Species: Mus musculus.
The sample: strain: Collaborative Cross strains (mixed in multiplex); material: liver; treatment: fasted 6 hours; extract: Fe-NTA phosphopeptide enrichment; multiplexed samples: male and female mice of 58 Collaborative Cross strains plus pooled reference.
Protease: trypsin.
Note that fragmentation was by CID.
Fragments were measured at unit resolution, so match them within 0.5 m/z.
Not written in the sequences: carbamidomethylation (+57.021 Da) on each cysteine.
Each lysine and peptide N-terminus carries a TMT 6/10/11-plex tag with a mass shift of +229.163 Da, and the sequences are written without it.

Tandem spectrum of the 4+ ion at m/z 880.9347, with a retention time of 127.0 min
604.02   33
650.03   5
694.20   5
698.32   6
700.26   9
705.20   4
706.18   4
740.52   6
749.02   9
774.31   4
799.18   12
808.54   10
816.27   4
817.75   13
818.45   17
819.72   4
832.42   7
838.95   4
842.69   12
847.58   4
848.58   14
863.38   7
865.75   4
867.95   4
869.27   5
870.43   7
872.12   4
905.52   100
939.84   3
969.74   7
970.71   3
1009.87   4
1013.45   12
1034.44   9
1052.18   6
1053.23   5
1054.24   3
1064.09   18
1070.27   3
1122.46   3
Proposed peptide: MSSAVS[+79.9663]PTPDITSEPPGYIYSSNFHAVK
How sure: low
Other possibilities: MSSAVSPT[+79.9663]PDITSEPPGYIYSSNFHAVK (very low)
Measured neutral mass: 3519.710 Da
What each peak is (first sequence): y14^3 604.02 | y15^2 969.74 | y20^3 817.75 | b12^2 749.02 | b6-H3PO4 774.31 | y16^2 or y7-H2O 1013.45